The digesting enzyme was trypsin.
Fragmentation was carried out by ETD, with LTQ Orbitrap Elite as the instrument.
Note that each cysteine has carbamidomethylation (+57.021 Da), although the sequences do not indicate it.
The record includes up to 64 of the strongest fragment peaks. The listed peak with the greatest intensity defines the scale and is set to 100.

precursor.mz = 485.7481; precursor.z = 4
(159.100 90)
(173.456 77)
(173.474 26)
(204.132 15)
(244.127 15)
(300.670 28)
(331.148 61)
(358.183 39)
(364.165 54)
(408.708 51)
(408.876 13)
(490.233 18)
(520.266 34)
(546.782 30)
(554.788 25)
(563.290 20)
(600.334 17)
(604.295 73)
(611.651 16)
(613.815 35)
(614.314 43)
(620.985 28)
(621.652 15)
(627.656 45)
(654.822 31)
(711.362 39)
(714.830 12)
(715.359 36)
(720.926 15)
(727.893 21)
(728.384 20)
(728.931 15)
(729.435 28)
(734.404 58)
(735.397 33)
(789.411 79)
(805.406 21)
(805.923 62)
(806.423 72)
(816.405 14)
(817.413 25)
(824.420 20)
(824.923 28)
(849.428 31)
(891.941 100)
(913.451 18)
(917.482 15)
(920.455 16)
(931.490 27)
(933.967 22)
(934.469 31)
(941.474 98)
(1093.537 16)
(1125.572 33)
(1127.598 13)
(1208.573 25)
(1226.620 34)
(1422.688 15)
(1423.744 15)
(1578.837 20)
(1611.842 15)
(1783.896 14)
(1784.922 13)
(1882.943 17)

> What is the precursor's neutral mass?
1938.963 Da, obtained as 4 × (m/z − 1.00728).

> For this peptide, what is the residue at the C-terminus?
Arginine, written R.

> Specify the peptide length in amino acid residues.
Peptide length = 16 residues.

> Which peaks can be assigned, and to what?
159.100  z1
331.148  z3
244.127  z4++
600.334  z5
300.670  z5++
715.359  z6
358.183  z6++
816.405  z7
408.708  z7++
546.782  z9++
604.295  z10++
654.822  z11++
711.362  z12++
789.411  z13++
204.132  c2
364.165  c3
520.266  c4
734.404  c6
849.428  c7
1125.572  c9
563.290  c9++
1226.620  c10
613.815  c10++
805.923  c13++
891.941  c15++
817.413  z7+H
614.314  c10++ isotope
806.423  c13++ isotope

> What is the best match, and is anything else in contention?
{"VSCRITDLYTDLRDGR": "almost certain"}

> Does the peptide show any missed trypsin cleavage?
2 altogether: after R4 and R13.